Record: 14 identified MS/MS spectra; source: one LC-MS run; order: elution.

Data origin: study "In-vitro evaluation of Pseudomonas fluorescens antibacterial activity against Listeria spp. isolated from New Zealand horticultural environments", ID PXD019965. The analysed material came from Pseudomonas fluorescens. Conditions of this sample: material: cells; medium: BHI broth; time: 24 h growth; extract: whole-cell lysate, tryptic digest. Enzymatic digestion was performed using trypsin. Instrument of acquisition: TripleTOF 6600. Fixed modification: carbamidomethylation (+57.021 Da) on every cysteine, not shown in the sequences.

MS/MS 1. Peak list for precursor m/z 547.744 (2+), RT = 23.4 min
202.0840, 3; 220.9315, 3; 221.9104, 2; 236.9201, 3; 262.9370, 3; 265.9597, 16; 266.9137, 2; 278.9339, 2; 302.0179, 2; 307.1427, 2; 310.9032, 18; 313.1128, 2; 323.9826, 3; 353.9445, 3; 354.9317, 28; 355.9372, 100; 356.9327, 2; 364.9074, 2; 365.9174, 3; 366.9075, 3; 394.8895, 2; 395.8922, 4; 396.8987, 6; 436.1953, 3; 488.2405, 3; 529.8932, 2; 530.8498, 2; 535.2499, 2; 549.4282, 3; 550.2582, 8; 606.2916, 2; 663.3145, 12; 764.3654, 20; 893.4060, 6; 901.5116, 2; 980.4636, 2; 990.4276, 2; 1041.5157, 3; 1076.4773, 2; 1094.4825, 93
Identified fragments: 202.08: b2; 307.14: y2; 313.11: b3-H2O; 535.25: y4; 606.29: y5; 663.31: y6; 764.37: y7; 893.41: y8; 1094.48: p
Possible sequences:
- NSETGAVECK, probability 0.90
Chemical formula: C42H71N13O19S | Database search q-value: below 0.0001 | Neutral mass: 1093.473 Da

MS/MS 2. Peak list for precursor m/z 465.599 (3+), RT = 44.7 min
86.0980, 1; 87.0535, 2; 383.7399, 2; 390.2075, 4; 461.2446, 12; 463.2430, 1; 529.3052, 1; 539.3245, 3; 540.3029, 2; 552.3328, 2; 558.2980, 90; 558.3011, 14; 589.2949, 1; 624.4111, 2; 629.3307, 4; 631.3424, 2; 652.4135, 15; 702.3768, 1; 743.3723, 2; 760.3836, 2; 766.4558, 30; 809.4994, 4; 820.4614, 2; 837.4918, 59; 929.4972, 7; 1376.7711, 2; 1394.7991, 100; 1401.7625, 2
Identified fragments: 86.10: imm(L/I); 87.05: imm(N); 390.21: y4; 461.24: y5; 539.32: b5; 558.30: y6; 629.33: y7; 652.41: b6; 743.37: y8; 766.46: b7; 809.50: a8; 820.46: b8-NH3; 837.49: b8
Possible sequences:
- TLRPALNAPATGGR, probability 0.90
Chemical formula: C59H103N21O18 | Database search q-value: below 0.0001 | Neutral mass: 1393.775 Da

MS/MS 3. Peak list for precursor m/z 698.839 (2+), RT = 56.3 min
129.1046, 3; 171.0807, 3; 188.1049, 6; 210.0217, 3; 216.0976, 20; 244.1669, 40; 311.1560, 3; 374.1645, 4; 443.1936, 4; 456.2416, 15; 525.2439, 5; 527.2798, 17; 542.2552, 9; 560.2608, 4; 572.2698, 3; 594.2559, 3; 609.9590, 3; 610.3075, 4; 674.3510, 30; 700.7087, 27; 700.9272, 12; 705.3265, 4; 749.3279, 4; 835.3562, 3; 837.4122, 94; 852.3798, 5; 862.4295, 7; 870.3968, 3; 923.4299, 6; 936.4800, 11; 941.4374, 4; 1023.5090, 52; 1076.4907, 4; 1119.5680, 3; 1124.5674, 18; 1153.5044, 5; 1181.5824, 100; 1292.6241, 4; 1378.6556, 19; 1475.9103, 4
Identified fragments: 188.10: a2; 216.10: b2; 244.17: y2; 374.16: b4; 443.19: b5-H2O; 456.24: y4; 527.28: y5; 542.26: b6-H2O; 560.26: b6; 674.35: y6; 705.33: b7-H2O; 837.41: y7; 852.38: b8-H2O; 870.40: b8; 923.43: b9-H2O; 936.48: y8; 941.44: b9; 1023.51: y9; 1124.57: y10; 1153.50: b11; 1181.58: y11
Possible sequences:
- NTGTSVYFAPDPK, probability 0.99
Chemical formula: C63H93N15O21 | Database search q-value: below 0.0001 | Neutral mass: 1395.663 Da

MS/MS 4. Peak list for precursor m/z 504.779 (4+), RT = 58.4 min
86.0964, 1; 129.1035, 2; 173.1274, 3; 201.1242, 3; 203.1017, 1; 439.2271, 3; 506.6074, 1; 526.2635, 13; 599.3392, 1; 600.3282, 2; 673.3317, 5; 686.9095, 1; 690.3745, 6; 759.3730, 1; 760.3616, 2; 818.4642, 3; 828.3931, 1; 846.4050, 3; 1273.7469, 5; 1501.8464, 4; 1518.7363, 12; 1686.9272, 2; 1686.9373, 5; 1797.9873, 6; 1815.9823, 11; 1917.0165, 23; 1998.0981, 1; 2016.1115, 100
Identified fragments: 86.10: imm(L/I); 129.10: y1-H2O; 173.13: a2; 201.12: b2; 686.91: y13²⁺; 690.37: y7; 818.46: y8; 1273.75: y12; 1501.85: y14; 1686.94: y16; 1797.99: y17-H2O; 1815.98: y17; 1917.02: y18
Possible sequences:
- VTEGQEVVDKIKGVQTTGK, probability 0.90
Chemical formula: C86H150N24O31 | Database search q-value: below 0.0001 | Neutral mass: 2015.087 Da

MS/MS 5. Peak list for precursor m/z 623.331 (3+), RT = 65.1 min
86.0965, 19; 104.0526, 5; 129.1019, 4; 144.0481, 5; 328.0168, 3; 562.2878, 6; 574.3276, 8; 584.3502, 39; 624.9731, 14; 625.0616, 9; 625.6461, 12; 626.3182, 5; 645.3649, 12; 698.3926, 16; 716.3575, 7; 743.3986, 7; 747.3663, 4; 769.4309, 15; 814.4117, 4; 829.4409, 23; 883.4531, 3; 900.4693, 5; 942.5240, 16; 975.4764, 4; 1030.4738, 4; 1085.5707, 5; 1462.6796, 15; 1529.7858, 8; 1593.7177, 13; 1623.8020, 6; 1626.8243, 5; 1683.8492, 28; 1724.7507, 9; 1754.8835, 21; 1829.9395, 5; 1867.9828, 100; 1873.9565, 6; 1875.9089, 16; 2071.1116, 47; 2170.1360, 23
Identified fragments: 86.10: imm(L/I); 1529.79: y13; 1626.82: y14; 1683.85: y15; 1754.88: y16; 1867.98: p
Possible sequences:
- IAGPGNTIDYIRDGHLR, probability 0.90
Chemical formula: C81H130N26O25 | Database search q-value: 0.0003 | Neutral mass: 1866.971 Da
Another precursor seems to contribute: VSYVKPHGAMYNDMMANPAQLR/4 at m/z 624.05, with 584.35: y5; 698.39: y6; 769.43: y7; 900.47: y8; 1462.68: b13; 1593.72: b14; 1724.75: b15

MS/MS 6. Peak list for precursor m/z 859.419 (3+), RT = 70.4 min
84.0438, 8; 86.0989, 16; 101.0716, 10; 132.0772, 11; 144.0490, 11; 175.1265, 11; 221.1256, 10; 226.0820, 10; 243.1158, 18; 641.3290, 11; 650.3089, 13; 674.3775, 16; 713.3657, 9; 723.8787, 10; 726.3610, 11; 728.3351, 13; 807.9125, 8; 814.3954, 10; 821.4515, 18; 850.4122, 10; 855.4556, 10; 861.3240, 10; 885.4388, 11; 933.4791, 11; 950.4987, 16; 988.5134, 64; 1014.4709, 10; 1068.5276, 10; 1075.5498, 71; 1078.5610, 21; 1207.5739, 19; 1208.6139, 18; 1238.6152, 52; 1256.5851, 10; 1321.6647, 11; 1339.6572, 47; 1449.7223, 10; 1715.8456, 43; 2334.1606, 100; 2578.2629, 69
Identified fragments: 84.04: imm(E-H2O); 86.10: imm(L/I); 101.07: imm(Q); 226.08: b2-NH3; 674.38: y5; 821.45: y6; 933.48: y7-NH3; 950.50: y7; 1068.53: y17²⁺; 1078.56: y8; 1207.57: y9; 1256.59: b11; 1449.72: y11; 2334.16: y19
Possible sequences:
- NQPTTKVNEDELEQEFLEKER, probability 0.90
Chemical formula: C109H174N30O42 | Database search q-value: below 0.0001 | Neutral mass: 2575.235 Da

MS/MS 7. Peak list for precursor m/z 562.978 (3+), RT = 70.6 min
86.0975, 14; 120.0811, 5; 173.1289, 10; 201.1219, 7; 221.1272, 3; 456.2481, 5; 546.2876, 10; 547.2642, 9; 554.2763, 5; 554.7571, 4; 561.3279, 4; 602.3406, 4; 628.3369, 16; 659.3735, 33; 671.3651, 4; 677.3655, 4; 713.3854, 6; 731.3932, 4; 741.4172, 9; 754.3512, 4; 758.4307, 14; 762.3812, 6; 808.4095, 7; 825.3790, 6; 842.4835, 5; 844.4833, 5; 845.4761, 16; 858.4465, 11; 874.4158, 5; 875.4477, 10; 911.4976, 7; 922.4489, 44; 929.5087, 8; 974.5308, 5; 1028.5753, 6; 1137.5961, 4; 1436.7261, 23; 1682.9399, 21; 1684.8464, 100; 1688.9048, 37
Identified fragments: 86.10: imm(L/I); 456.25: b9-H2O²⁺; 546.29: y5; 628.34: b6; 659.37: y6; 713.39: b14-H2O²⁺; 741.42: b7; 758.43: y7; 842.48: b8; 845.48: y8; 911.50: b9-H2O; 929.51: b9; 1028.58: b10
Possible sequences:
- TAGRLELTSVLNSTPK, probability 0.90
Chemical formula: C72H127N21O25 | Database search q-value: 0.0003 | Neutral mass: 1685.912 Da

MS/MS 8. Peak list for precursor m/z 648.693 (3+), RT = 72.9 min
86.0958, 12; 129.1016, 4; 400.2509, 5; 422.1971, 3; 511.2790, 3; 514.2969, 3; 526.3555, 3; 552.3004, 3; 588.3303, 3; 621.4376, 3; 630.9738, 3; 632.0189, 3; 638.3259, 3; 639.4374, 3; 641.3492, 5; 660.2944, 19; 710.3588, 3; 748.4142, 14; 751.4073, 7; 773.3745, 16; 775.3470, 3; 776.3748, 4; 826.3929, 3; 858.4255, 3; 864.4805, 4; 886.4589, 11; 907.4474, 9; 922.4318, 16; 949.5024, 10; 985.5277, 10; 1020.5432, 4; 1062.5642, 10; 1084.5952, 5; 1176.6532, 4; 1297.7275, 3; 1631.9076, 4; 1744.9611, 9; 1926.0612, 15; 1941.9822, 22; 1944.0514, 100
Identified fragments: 86.10: imm(L/I); 129.10: y1-H2O; 400.25: y4; 514.30: y5; 588.33: y11²⁺; 638.33: b8-H2O; 748.41: y7; 751.41: b9-H2O; 864.48: b10-H2O; 949.50: y9; 1062.56: y10; 1631.91: y17; 1744.96: y18; 1944.05: p
Possible sequences:
- QALSGAGALLLSNPHNPVGK, probability 0.90
Chemical formula: C85H142N26O26 | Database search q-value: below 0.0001 | Neutral mass: 1943.057 Da

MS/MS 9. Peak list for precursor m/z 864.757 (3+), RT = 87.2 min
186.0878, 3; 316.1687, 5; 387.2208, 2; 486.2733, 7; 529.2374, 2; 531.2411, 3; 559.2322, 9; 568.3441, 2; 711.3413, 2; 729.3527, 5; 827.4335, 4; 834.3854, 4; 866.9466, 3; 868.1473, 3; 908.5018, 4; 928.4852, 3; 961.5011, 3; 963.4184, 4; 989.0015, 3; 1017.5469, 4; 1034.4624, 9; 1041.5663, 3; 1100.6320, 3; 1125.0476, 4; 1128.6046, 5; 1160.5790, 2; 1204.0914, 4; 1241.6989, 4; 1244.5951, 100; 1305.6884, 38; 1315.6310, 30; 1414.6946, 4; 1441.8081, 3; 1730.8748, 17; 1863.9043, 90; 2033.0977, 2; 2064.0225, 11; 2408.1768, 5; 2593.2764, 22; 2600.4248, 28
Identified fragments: 186.09: b2; 529.24: b6; 559.23: internal PMCGI; 711.34: b8-H2O; 729.35: b8; 908.50: y8; 989.00: y17²⁺; 1125.05: y20²⁺; 1160.58: y21²⁺; 1204.09: y22²⁺; 1305.69: y11; 1863.90: y16; 2064.02: y18
Possible sequences:
- GQSAGQSIPMCGIPYHSLEGYLVK, probability 0.90
Chemical formula: C114H178N30O35S2 | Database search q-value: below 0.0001 | Neutral mass: 2591.249 Da

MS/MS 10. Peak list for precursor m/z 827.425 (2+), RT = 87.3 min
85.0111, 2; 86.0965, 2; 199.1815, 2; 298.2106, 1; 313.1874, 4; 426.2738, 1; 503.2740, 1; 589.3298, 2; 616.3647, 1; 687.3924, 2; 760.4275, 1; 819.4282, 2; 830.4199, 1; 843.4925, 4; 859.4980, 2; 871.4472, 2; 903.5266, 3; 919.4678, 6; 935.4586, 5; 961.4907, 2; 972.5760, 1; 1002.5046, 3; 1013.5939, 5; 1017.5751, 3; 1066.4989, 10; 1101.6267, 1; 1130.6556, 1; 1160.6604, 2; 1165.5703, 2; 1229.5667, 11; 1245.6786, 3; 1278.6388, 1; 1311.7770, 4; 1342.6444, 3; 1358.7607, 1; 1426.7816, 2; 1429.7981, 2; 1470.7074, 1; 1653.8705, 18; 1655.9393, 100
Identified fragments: 86.10: imm(L/I); 503.27: y4; 616.36: y5; 687.39: y6; 843.49: y8; 1013.59: y10; 1160.66: y11
Possible sequences:
- YSDQFGLGVALDLQK, probability 0.90
Chemical formula: C75H116N18O24 | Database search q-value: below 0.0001 | Neutral mass: 1652.835 Da
Another precursor seems to contribute: AIQLYM[Oxidation]GSMADAVIR/2 at m/z 827.92, with 313.19: b3; 589.33: b5; 919.47: y9; 1066.50: y10; 1229.57: y11; 1342.64: y12; 1470.71: y13

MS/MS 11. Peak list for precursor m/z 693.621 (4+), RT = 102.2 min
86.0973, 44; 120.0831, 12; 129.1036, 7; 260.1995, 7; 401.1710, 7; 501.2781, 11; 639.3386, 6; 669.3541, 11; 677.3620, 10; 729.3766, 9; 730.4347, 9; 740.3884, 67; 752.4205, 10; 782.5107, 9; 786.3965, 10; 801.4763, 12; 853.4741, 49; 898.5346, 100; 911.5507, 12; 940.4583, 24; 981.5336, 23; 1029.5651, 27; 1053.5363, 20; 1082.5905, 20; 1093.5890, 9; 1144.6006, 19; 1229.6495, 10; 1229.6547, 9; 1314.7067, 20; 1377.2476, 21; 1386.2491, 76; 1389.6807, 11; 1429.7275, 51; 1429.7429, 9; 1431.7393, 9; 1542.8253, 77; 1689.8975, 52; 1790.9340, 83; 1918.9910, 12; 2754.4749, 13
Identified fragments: 86.10: imm(L/I); 120.08: imm(F); 129.10: y1-H2O; 260.20: y2; 669.35: b7; 729.38: b14²⁺; 730.43: y7; 740.39: b8; 801.48: y8; 853.47: b9; 898.53: y9; 981.53: b10; 1029.57: y10; 1082.59: b11; 1144.60: y11; 1229.65: b12; 1314.71: y13; 1429.74: y14; 1542.83: y15; 1689.90: y16; 1790.93: y17; 1918.99: y18
Possible sequences:
- GKGISPEALQTFIDGLDMPAAAKAELK, probability 0.99
Chemical formula: C123H203N31O39S | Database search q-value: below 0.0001 | Neutral mass: 2770.455 Da

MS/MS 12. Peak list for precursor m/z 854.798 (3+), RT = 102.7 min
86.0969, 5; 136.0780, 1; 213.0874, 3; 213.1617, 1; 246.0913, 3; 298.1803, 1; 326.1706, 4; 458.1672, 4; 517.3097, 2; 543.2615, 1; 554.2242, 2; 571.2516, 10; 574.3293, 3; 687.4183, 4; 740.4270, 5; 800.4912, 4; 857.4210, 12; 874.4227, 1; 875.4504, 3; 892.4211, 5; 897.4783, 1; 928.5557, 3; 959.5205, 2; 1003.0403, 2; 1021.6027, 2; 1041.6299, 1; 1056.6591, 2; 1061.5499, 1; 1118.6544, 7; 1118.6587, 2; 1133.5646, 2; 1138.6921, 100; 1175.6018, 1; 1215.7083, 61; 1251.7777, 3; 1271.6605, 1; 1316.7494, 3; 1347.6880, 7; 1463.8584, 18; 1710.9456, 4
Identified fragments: 86.10: imm(L/I); 136.08: imm(Y); 298.18: y3-NH3; 740.43: y7; 874.42: b8-H2O; 892.42: b8; 1021.60: y10; 1118.66: y11; 1133.56: b10; 1215.71: y12; 1316.75: y13; 1347.69: b12
Possible sequences:
- EWAYTAGILQLTPPPAIPQVTAPK, probability 0.90
Chemical formula: C121H188N28O33 | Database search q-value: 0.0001 | Neutral mass: 2561.372 Da

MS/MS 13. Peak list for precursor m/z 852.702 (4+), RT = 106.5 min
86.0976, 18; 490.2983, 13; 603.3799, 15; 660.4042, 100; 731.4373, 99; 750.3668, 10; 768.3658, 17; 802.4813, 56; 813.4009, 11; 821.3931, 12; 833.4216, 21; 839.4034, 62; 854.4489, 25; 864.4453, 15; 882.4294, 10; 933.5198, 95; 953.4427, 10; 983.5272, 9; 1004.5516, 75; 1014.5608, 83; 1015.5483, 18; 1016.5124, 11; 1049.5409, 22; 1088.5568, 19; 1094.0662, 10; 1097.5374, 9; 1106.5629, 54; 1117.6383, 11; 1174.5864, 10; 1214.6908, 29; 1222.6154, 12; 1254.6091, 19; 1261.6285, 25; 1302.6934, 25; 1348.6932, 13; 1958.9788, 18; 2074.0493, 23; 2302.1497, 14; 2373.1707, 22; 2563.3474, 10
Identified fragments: 86.10: imm(L/I); 490.30: y4; 603.38: y5; 660.40: y6; 731.44: y7; 750.37: b6-H2O; 768.37: b6; 802.48: y8; 821.39: b7-H2O; 839.40: b7; 933.52: y9; 1004.55: y10; 1049.54: b9; 1088.56: b10-H2O; 1094.07: y22-H2O²⁺; 1097.54: b21²⁺; 1106.56: b10; 1117.64: y11; 1214.69: y12; 1302.69: b12
Possible sequences:
- EIM[Oxidation]QHIAPLGPVYQAGTLSGNPLAMAAGLTTLR, probability 0.90
Chemical formula: C150H247N41O45S2 | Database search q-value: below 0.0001 | Neutral mass: 3406.779 Da

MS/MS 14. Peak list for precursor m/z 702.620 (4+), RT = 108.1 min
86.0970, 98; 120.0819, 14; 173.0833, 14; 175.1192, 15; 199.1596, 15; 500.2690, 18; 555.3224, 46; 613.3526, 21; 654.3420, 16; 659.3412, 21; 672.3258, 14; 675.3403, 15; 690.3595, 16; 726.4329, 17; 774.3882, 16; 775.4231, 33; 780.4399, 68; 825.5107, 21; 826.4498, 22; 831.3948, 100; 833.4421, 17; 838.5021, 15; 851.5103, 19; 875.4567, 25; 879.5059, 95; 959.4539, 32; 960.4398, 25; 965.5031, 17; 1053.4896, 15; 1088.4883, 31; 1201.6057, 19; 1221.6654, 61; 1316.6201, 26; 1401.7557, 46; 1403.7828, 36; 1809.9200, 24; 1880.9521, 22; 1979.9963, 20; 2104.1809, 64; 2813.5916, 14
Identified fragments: 86.10: imm(L/I); 175.12: y1; 555.32: b5; 654.34: internal PQVLES; 659.34: y6; 774.39: y7; 780.44: b7; 831.39: y8; 851.51: a8; 879.51: b8; 959.45: y9; 1088.49: y10; 1316.62: y12
Possible sequences:
- RGEVLPQVLESAVLDLEQGDNAEVAR, probability 0.90
Chemical formula: C119H199N35O43 | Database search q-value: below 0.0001 | Neutral mass: 2806.451 Da